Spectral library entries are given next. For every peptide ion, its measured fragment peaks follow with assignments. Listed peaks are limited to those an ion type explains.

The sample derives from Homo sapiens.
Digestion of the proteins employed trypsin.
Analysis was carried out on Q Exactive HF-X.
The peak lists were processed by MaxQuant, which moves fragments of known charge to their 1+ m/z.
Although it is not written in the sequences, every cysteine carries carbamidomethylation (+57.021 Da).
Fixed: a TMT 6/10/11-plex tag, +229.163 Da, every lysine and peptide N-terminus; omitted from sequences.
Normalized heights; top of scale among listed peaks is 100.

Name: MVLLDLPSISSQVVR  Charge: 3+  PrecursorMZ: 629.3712
(101.071 8%) "imm Q"
(104.053 4%) "imm M"
(157.097 12%) "internal PS-CO"
(158.092 3%) "y1-NH3+"
(167.082 12%) "internal PS-H2O"
(173.129 6%) "internal SI-CO"
(175.119 19%) "y1+"
(183.113 2%) "internal SI-H2O"
(185.092 19%) "internal PS"
(201.123 6%) "internal SI"
(216.098 6%) "internal SQ"
(229.118 5%) "internal LD"
(230.170 28%) "intact tag"
(257.161 3%) "y2-NH3+"
(274.188 3%) "y2+"
(280.166 4%) "internal LPS-H2O"
(298.176 2%) "internal LPS"
(303.130 3%) "internal SSQ"
(333.216 4%) "a1+"
(356.230 2%) "y3-NH3+"
(361.210 17%) "b1+"
(373.255 2%) "y3+"
(402.198 3%) "internal SSQV"
(432.284 3%) "a2+"
(460.279 29%) "b2+"
(501.313 2%) "y4+"
(545.369 2%) "a3+"
(573.363 37%) "b3+"
(588.348 13%) "y5+"
(675.378 35%) "y6+"
(686.448 12%) "b4+"
(788.463 18%) "y7+"
(801.475 100%) "b5+"
(857.485 2%) "y8-H2O+"
(875.495 32%) "y8+"
(886.564 2%) "a6+"
(914.558 11%) "b6+"
(954.536 7%) "y9-H2O+"
(972.547 42%) "y9+"
(1080.634 2%) "b8-H2O+"
Reliability: 0.99

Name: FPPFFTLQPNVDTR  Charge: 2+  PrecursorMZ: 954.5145
(112.087 1%) "imm R-NH3"
(120.081 12%) "imm F"
(158.093 3%) "y1-NH3+"
(175.119 13%) "y1+"
(195.113 2%) "internal PP"
(212.103 7%) "internal PN"
(217.134 5%) "internal PF-CO"
(230.171 100%) "intact tag"
(245.129 7%) "internal PF"
(259.141 4%) "y2-NH3+"
(276.167 72%) "y2+"
(311.172 3%) "internal PNV"
(342.182 5%) "internal PPF"
(349.244 43%) "a1+"
(377.239 50%) "b1+"
(392.197 5%) "internal PFF"
(426.199 4%) "internal PNVD"
(474.292 6%) "b2+"
(489.253 10%) "internal PPFF"
(493.245 1%) "internal PFFT"
(590.297 3%) "internal PPFFT"
(684.333 3%) "y6-NH3+"
(701.359 24%) "y6+"
(703.383 3%) "internal PPFFTL"
(718.415 2%) "b4+"
(812.392 1%) "y7-NH3+"
(829.417 5%) "y7+"
(942.504 8%) "y8+"
(966.532 2%) "b6+"
(1043.547 8%) "y9+"
(1190.619 8%) "y10+"
(1207.673 3%) "b8+"
(1434.738 18%) "y12+"
(1514.777 5%) "y13-NH3+"
(1531.792 64%) "y13+"
Reliability: 0.99

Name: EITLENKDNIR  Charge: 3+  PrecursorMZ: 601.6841
(102.055 10%) "imm E"
(112.087 9%) "imm R-NH3"
(158.092 8%) "y1-NH3+"
(175.119 45%) "y1+"
(230.170 100%) "intact tag"
(288.203 6%) "y2+"
(331.217 10%) "a1+"
(359.212 29%) "b1+"
(385.219 7%) "y3-NH3+"
(402.246 47%) "y3+"
(472.295 14%) "b2+"
(573.343 28%) "b3+"
(686.429 11%) "b4+"
(815.469 14%) "b5+"
(988.574 16%) "y6+"
(1117.617 5%) "y7+"
(1286.776 8%) "b7+"
(1444.832 22%) "y10+"
(1515.842 38%) "b9+"
Reliability: 0.99

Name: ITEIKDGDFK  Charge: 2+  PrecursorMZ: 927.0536
(230.170 38%) "intact tag"
(315.259 6%) "a1+"
(343.254 8%) "b1+"
(376.275 6%) "y1+"
(444.302 3%) "b2+"
(523.344 22%) "y2+"
(545.350 2%) "a3+"
(573.344 7%) "b3+"
(686.427 3%) "b4+"
(695.392 13%) "y4+"
(810.419 3%) "y5+"
(1043.685 3%) "b5+"
(1158.713 15%) "b6+"
(1167.678 4%) "y6+"
(1280.762 5%) "y7+"
(1330.761 20%) "b8+"
(1409.810 1%) "y8+"
(1477.827 1%) "b9+"
(1510.853 8%) "y9+"
(1853.100 100%) "precursor+"
Reliability: 0.99